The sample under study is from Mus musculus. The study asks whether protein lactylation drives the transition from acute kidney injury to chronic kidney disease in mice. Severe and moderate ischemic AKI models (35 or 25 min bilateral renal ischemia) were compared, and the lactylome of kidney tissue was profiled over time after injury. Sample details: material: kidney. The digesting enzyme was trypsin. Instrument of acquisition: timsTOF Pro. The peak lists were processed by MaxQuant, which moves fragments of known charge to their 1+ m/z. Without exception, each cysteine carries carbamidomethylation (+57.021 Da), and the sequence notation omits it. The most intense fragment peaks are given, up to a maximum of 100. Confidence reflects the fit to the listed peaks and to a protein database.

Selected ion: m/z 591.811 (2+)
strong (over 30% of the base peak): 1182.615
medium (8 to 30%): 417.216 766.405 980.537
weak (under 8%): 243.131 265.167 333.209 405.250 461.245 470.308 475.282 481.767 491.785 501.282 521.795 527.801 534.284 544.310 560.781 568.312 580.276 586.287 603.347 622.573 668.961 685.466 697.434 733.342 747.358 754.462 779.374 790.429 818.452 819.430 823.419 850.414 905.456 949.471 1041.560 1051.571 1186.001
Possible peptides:
#1 MAK[hydroxyisobutyryl]YQAAVSK - probable, 90%
Modified residues: hydroxyisobutyrylation on K3 | Calculated mass: 1181.6114 Da | Matched intensity: 83% | Bonds covered: 8 of 9 | Protein's organism: Mus musculus
Fragment assignments:
333.21: y(3)
417.22: b(3)
475.28: y(5)
481.77: y(8)-H2O^2
580.28: b(4)
603.35: y(6)
766.41: y(7)
779.37: b(6)
850.41: b(7)
949.47: b(8)
980.54: y(8)
1051.57: y(9)
1182.62: parent